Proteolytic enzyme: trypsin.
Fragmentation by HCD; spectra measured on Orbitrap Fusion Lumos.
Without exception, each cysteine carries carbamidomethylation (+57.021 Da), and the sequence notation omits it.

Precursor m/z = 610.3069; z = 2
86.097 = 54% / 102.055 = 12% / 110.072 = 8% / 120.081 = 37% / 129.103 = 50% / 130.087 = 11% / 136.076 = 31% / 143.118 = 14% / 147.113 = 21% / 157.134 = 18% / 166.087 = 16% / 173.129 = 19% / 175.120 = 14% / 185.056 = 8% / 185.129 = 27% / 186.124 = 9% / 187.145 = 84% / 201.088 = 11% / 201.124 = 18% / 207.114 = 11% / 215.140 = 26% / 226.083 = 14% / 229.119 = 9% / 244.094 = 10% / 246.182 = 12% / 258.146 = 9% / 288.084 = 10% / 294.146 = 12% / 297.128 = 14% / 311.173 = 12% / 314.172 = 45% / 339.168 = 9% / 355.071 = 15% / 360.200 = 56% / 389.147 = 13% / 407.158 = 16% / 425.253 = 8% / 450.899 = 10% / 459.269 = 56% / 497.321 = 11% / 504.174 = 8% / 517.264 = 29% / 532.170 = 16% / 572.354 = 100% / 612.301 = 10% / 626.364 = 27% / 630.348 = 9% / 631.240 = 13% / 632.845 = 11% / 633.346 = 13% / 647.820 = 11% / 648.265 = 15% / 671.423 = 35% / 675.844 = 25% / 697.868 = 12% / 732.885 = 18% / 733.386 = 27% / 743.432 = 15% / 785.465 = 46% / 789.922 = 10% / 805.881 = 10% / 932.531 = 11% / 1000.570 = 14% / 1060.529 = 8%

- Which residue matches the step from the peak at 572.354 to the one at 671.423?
  Difference 99.069, in line with valine (V) (residue mass 99.068).

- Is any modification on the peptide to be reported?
  Yes, as follows: deamidation on N2.

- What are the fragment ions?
  175.120	y1 +R
360.200	y3 +GQ
459.269	y4 +V
572.354	y5 +I
671.423	y6 +V
785.465	y7 +N
932.531	y8 +F
288.084	b3 +DN(+0.98)G
648.265	b6 +FNV
532.170	b5-NH3
631.240	b6-NH3
86.097	imm(L/I)
120.081	imm(F)

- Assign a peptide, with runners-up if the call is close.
  DN(+0.98)GFNVIVGQR [0.99]

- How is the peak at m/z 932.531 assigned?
  m/z 932.531 is identified as y8, representing the last 8 residues (FNVIVGQR), charge 1+.